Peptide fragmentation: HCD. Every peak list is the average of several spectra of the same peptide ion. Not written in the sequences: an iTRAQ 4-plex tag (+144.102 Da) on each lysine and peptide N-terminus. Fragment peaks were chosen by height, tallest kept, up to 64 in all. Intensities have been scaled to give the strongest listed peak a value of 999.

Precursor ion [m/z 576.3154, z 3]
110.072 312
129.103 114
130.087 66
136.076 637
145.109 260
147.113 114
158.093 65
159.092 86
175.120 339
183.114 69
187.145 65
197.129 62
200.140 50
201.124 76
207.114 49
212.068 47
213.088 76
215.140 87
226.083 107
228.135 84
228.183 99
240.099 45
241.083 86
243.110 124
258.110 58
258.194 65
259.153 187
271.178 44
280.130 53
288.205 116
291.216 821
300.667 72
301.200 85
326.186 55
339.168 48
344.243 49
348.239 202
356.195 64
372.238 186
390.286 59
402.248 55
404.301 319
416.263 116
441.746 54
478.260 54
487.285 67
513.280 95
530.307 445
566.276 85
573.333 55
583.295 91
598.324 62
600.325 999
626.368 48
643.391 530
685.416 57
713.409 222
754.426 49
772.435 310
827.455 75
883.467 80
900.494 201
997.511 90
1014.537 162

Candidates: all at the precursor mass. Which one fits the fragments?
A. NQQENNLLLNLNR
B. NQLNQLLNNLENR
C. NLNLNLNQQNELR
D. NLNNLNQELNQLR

Answer: D

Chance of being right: 99%
Peak assignments:
175.120,y1
288.205,y2
416.263,y3
530.307,y4
643.391,y5
772.435,y6
900.494,y7
1014.537,y8
259.153,b1
372.238,b2
600.325,b4
713.409,b5
827.455,b6
158.093,y1-17
271.178,y2-17
513.280,y4-17
626.368,y5-17
754.426,y6-18
883.467,y7-17
441.746,y7-18(2+)
997.511,y8-17
583.295,b4-17
344.243,a2
685.416,a5
200.140,LN-28 internal
228.135,LN internal
240.099,QE-18 internal
243.110,NQ internal
258.110,QE internal
356.195,LNQ internal
145.109,intact tag